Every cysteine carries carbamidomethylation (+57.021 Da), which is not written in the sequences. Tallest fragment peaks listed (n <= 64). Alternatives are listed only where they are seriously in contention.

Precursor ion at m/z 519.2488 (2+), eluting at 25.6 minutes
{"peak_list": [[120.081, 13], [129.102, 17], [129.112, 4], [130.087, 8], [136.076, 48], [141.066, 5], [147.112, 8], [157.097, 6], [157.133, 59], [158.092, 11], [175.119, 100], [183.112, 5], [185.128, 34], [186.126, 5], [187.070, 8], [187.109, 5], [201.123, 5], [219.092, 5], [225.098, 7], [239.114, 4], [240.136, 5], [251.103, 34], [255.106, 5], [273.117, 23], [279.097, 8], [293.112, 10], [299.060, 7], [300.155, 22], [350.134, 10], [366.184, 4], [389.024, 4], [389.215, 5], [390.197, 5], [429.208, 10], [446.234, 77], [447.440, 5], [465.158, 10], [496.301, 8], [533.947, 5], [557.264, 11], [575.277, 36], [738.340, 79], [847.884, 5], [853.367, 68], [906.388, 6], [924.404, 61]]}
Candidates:
1. IADYEGVDR, probability 99%
Mods: none
Chemical formula: C44H68N12O17
Bonds covered: 7 of 8
Protein's organism: Proteus mirabilis
Precursor neutral mass: 1036.483 Da
Residues whose order the peaks leave open: V7-D8
Labelled peaks:
129.102	int GV-CO
129.112	R immonium
136.076	Y immonium
157.097	int GV
157.133	a2
158.092	y1-NH3
175.119	y1
185.128	b2
187.070	int AD
251.103	int DY-CO
273.117	y2-NH3
279.097	int DY
293.112	int YE
300.155	b3
350.134	int ADY
389.215	y3
429.208	y4-NH3
446.234	y4
465.158	int DYEG
557.264	y5-H2O
575.277	y5
738.340	y6
853.367	y7
906.388	y8-H2O
924.404	y8

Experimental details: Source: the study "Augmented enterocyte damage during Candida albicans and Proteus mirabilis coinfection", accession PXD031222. Organisms in this study: Candida albicans and Proteus mirabilis HI4320. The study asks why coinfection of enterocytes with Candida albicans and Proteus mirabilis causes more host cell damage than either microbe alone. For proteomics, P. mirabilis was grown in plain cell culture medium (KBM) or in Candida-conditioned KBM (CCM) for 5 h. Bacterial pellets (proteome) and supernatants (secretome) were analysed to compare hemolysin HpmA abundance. Protease used: trypsin. The mass spectrometer was Q Exactive HF.